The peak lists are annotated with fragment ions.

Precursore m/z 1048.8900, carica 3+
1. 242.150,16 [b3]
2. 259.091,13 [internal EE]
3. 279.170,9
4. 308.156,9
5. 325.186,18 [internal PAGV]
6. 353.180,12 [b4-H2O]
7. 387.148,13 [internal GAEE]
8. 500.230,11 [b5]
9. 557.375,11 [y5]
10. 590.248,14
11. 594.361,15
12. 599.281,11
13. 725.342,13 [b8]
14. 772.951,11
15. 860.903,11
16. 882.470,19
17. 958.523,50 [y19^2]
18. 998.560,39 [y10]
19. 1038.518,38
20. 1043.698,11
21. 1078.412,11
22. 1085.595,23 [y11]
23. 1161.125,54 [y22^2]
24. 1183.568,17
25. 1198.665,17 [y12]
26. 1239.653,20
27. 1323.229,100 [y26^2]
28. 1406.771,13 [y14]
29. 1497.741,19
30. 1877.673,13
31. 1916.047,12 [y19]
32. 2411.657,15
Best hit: LGAEEPAGVYLEPGLLEHAISPSAADVLVAR [fairly high]
Modifications: none
Calculated mass: 3143.6503 Da
Precursor mass error: -0.7 ppm
Source protein: Tether containing UBX domain for GLUT4 (ASPSCR1, Q9BZE9)
Position in protein: 462-492
Species: Homo sapiens
Residues the ladder does not order: L1-A3, P6-G8, Y10-E12, P13-E17, H18-A19, P22-D26, V27-R31

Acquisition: The origin of the sample is Homo sapiens. The sample: material: cultured cells; medium: RPMI 1640 with 10% fetal calf serum. Fragment ions were generated by HCD.